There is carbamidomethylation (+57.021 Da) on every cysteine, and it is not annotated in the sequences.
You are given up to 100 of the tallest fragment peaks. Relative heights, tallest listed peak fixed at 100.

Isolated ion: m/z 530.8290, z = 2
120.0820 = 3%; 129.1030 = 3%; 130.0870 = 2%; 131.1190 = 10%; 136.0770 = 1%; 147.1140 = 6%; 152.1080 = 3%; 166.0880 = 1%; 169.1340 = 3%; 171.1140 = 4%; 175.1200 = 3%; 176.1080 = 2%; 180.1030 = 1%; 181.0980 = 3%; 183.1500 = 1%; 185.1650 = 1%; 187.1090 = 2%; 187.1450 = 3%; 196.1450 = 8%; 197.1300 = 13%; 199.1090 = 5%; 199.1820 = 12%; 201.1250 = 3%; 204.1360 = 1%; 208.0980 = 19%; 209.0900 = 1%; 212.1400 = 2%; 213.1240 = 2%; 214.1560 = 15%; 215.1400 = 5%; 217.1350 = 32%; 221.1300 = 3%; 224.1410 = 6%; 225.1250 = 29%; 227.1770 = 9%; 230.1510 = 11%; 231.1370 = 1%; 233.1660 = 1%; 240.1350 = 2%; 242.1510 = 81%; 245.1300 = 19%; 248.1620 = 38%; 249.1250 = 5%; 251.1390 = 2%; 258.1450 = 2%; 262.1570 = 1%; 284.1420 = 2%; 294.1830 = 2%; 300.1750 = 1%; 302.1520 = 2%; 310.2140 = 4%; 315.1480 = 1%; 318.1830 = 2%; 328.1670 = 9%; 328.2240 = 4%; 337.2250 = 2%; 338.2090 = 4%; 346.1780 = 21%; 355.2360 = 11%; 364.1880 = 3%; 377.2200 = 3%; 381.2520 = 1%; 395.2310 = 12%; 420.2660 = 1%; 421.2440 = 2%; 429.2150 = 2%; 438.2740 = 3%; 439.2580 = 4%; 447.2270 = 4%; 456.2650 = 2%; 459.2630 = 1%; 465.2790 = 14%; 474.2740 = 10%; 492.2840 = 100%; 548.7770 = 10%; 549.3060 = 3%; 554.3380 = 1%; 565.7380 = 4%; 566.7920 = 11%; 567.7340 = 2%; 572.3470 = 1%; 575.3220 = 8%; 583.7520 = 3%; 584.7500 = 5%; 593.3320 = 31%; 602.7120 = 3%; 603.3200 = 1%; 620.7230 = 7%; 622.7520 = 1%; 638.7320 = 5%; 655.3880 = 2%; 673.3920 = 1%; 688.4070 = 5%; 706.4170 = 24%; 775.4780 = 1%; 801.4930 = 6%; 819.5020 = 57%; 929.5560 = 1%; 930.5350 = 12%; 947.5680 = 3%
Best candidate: LQLLTPFTK - firm
Formula: C51H85N11O13 | Neutral mass: 1059.643 Da | Residues whose order the peaks leave open: none
Peak identities: [(147.11, "y1"), (248.16, "y2"), (395.23, "y3"), (492.28, "y4"), (593.33, "y5"), (706.42, "y6"), (819.50, "y7"), (947.57, "y8"), (242.15, "b2"), (355.24, "b3"), (129.10, "y1-H2O"), (130.09, "y1-NH3"), (230.15, "y2-H2O"), (231.14, "y2-NH3"), (377.22, "y3-H2O"), (474.27, "y4-H2O"), (575.32, "y5-H2O"), (688.41, "y6-H2O"), (801.49, "y7-H2O"), (929.56, "y8-H2O"), (930.54, "y8-NH3"), (465.28, "y8-H2O^2"), (224.14, "b2-H2O"), (225.13, "b2-NH3"), (337.23, "b3-H2O"), (338.21, "b3-NH3"), (214.16, "a2"), (171.11, "TP-CO internal"), (181.10, "TP-H2O internal"), (187.15, "LT-CO internal"), (197.13, "LT-H2O internal"), (199.11, "TP internal"), (199.18, "LL-CO internal"), (215.14, "LT internal"), (217.14, "PF-CO internal"), (221.13, "FT-CO internal"), (227.18, "LL internal"), (245.13, "PF internal"), (249.13, "FT internal"), (310.21, "LLT-H2O internal"), (328.17, "TPF-H2O internal"), (328.22, "LLT internal"), (346.18, "TPF internal"), (447.23, "TPFT internal"), (459.26, "LTPF internal"), (120.08, "imm F")]

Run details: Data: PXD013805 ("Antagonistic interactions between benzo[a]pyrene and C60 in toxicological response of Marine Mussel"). The analysed material came from Mytilus galloprovincialis. The protease here was trypsin. Spectra were acquired on LTQ Orbitrap Velos.